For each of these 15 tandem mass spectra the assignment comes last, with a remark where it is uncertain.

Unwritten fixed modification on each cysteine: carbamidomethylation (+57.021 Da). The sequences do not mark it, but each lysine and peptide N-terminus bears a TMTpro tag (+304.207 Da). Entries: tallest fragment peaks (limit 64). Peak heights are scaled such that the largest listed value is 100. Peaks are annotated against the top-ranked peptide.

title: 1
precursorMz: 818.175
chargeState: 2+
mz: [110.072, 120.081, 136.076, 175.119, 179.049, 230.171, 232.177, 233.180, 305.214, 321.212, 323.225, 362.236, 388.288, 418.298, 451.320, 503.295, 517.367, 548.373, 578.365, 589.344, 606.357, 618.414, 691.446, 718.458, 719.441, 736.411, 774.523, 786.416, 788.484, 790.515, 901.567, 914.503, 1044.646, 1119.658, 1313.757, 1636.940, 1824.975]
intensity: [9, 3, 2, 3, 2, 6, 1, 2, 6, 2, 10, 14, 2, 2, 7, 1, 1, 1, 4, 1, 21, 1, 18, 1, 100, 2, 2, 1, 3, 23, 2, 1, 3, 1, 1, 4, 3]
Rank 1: no peptide assigned

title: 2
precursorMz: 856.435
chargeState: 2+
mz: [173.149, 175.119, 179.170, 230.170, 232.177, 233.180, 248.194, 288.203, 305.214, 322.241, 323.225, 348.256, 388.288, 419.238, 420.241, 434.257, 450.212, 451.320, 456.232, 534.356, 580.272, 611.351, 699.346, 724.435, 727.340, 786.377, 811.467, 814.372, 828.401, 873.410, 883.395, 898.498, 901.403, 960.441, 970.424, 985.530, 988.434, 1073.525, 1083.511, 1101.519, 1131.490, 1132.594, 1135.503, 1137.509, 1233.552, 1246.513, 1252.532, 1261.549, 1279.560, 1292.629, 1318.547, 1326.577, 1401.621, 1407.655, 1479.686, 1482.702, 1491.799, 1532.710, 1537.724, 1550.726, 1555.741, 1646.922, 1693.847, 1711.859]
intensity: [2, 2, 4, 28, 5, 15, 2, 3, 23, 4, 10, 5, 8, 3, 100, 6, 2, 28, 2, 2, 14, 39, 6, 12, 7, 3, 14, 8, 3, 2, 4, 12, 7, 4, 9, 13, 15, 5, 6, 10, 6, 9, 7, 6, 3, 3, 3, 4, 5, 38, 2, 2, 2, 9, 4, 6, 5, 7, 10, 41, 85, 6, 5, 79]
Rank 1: no confident match

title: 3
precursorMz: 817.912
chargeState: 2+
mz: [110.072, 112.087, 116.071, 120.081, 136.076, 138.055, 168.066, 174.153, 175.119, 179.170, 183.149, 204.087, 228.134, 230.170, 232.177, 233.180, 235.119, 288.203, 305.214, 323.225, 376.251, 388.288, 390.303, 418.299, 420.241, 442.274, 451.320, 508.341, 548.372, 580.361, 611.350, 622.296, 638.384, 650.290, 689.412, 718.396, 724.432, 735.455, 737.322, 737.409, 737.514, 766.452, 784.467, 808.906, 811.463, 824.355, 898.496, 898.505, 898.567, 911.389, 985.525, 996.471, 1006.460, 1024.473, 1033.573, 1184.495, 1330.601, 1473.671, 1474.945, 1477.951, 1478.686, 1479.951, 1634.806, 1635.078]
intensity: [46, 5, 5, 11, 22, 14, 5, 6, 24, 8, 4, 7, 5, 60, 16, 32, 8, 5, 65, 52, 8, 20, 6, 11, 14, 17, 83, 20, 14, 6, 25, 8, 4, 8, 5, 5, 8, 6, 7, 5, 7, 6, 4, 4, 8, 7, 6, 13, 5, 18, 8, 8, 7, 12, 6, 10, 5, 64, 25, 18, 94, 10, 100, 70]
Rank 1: unidentified

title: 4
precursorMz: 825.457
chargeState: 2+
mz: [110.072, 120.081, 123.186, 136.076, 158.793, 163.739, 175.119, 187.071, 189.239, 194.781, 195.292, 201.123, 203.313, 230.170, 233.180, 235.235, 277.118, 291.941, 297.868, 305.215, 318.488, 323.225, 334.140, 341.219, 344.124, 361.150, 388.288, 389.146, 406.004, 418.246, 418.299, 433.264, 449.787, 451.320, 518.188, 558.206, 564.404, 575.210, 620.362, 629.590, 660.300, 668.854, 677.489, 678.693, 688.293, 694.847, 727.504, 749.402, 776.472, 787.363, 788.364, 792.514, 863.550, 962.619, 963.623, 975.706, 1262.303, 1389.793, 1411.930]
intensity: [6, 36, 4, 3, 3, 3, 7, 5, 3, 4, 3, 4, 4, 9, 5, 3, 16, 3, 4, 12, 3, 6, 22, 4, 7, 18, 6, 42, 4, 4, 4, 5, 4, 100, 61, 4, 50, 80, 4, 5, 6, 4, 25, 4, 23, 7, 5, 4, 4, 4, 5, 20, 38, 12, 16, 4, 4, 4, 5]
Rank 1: unidentified

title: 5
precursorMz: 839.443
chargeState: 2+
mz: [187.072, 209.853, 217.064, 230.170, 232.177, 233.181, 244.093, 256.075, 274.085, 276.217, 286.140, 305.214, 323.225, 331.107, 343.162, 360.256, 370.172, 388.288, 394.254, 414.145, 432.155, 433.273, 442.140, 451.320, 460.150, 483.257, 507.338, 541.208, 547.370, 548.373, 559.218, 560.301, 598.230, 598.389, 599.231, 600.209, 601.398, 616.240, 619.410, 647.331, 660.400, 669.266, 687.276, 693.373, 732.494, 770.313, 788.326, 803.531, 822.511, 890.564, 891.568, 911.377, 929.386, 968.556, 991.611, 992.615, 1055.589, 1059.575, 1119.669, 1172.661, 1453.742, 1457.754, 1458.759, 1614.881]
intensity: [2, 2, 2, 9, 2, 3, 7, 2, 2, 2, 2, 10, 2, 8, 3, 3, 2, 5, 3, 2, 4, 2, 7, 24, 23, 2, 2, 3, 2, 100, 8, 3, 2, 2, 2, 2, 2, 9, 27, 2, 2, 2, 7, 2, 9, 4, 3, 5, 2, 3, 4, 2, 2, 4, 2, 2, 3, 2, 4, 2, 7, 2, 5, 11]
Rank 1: unidentified

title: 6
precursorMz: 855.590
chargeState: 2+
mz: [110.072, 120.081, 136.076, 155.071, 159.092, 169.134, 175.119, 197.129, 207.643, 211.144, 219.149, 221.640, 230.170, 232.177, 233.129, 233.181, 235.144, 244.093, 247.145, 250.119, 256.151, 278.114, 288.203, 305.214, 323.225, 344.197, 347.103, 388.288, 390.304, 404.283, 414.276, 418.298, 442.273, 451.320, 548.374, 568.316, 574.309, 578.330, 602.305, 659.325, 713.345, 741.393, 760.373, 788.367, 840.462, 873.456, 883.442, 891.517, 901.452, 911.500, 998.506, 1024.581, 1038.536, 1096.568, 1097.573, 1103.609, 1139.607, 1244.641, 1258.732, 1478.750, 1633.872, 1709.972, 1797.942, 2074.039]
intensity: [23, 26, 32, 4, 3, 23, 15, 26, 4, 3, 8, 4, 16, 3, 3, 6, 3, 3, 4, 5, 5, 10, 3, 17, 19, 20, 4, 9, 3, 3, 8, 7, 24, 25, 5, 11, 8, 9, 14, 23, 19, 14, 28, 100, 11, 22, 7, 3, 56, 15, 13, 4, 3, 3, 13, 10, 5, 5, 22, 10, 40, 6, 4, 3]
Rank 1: not identified

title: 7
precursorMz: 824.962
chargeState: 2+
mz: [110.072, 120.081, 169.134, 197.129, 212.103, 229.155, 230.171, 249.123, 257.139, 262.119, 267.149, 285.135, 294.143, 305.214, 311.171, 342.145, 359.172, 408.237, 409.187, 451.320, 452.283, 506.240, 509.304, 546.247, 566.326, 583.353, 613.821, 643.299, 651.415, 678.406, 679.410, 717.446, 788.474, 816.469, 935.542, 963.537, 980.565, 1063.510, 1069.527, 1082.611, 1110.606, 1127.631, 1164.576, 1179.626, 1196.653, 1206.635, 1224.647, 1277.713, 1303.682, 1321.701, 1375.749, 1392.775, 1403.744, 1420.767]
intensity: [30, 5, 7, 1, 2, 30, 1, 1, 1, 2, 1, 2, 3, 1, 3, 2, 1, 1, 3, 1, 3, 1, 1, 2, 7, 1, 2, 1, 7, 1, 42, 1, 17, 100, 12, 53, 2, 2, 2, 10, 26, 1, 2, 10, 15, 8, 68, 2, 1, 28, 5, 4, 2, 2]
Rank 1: no confident match

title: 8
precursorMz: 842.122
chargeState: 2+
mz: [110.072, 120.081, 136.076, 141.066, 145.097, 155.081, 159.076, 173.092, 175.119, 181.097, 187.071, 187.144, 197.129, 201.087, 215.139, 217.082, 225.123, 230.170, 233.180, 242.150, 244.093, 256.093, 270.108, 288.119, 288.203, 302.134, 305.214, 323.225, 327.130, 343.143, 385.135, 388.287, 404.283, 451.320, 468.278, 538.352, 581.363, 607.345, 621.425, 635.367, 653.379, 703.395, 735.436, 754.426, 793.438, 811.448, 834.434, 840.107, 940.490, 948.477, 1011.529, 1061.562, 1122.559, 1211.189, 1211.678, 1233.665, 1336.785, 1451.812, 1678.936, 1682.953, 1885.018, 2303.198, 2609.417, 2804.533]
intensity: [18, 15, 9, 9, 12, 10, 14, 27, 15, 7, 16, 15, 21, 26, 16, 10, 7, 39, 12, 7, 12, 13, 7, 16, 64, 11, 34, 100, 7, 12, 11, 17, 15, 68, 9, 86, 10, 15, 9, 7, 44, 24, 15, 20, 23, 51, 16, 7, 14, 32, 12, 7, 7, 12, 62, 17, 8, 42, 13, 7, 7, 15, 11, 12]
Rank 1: not identified

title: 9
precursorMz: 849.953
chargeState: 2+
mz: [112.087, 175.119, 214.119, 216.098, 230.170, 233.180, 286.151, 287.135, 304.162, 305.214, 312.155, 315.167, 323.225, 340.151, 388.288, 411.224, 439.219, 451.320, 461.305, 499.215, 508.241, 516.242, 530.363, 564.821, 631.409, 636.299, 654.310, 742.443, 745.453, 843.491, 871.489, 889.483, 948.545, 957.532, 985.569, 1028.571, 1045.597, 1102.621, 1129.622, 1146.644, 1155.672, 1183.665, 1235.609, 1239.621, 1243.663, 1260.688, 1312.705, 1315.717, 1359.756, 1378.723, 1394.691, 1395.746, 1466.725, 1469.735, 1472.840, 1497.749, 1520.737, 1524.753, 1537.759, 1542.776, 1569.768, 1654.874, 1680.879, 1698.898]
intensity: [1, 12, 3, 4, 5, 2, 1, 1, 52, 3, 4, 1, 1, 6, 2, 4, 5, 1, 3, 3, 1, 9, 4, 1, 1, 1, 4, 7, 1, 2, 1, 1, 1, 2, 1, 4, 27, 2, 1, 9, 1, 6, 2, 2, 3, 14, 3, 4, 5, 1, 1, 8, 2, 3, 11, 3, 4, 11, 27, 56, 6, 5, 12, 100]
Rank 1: none found

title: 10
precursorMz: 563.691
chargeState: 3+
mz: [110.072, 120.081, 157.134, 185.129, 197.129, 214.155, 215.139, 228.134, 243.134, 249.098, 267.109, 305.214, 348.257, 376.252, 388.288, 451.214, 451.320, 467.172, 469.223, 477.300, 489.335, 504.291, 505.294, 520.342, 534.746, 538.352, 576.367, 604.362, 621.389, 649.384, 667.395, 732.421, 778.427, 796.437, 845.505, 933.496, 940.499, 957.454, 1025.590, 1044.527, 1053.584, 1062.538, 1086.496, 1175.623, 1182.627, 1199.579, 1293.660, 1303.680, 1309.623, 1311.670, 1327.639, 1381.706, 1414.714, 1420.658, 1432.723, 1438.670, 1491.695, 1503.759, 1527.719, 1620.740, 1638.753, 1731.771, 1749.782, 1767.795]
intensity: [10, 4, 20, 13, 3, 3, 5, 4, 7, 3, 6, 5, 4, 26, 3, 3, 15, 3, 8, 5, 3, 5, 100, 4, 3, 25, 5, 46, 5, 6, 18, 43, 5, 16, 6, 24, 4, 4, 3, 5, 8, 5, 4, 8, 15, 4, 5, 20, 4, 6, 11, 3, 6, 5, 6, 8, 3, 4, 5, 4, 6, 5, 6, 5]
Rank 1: unknown

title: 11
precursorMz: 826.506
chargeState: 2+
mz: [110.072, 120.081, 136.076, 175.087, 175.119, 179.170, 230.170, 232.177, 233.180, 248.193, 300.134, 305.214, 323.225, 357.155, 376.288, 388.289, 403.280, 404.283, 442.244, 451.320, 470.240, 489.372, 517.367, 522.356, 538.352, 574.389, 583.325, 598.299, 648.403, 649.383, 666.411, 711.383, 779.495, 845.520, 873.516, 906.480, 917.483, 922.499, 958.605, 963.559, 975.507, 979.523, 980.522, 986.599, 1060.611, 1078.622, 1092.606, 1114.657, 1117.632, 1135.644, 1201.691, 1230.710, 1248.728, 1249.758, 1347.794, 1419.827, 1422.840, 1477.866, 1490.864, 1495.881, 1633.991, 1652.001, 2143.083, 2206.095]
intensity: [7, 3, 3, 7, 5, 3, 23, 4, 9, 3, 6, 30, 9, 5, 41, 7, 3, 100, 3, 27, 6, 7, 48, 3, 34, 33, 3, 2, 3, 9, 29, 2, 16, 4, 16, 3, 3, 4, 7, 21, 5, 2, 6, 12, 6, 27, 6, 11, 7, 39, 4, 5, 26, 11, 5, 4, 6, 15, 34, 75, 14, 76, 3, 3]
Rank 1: no peptide assigned

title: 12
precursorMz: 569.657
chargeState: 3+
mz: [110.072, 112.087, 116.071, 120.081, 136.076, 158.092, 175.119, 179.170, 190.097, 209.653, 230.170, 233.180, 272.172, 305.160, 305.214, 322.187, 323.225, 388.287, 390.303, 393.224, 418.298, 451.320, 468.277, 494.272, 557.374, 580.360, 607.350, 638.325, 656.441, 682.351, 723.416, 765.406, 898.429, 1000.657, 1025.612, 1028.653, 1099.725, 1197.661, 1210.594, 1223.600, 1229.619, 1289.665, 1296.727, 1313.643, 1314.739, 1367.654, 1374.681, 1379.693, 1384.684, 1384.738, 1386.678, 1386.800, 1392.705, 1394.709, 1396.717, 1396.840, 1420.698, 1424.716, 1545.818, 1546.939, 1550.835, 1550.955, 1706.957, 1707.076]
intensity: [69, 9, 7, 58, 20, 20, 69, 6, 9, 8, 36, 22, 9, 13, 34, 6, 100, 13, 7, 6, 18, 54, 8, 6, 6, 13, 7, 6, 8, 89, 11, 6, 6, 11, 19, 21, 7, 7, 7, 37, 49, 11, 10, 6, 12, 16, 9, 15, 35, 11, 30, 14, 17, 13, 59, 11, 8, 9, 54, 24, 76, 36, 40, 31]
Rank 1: unknown

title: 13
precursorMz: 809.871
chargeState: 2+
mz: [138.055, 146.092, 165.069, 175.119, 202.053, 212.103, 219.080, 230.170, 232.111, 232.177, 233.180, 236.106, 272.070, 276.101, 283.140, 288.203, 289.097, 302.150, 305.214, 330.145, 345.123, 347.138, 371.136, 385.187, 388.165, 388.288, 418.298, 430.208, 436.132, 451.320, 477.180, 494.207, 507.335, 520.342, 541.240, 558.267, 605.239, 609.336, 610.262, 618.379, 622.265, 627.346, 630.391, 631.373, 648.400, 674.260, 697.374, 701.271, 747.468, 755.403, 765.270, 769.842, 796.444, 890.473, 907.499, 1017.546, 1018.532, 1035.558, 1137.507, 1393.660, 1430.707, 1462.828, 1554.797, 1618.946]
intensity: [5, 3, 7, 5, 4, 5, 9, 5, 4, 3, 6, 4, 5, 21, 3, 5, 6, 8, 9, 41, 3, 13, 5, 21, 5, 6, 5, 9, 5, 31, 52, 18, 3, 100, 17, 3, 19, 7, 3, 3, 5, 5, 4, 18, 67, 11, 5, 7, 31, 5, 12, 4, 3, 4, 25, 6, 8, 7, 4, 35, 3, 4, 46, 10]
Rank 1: unidentified

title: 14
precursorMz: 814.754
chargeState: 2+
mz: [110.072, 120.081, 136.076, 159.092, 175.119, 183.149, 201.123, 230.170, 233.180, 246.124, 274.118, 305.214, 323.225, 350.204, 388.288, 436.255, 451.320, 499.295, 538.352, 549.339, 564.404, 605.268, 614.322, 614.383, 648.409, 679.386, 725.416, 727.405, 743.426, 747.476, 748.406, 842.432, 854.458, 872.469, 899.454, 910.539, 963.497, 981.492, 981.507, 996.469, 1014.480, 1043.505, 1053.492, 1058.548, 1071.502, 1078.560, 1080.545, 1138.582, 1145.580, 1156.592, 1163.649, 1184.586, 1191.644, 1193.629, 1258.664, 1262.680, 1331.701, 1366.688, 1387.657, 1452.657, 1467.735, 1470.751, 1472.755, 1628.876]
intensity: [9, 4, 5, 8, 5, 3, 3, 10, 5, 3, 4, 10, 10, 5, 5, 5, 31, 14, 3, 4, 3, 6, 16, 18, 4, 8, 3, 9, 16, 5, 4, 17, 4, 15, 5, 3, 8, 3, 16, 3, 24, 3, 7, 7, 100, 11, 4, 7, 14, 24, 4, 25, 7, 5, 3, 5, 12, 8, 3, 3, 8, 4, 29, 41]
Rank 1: unassigned

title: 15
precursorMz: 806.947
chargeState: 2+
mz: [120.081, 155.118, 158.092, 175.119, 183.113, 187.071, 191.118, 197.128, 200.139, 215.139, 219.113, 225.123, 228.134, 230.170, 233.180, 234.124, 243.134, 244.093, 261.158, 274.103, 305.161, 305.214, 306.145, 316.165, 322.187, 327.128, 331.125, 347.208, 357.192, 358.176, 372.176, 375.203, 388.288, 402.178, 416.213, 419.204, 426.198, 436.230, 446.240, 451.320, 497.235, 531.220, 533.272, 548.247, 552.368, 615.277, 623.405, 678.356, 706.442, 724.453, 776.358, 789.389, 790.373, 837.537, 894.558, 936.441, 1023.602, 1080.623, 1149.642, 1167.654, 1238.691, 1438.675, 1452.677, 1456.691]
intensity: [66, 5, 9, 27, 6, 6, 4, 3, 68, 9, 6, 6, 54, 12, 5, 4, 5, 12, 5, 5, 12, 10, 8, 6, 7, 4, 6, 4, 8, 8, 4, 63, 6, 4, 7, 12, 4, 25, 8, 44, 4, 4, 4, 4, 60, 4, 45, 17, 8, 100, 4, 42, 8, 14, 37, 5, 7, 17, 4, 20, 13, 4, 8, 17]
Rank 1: unassigned

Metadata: Sample from Python bivittatus. Protease: trypsin. The spectra were recorded on Q Exactive HF-X. The software merged each recognised isotope cluster into one peak at charge 1.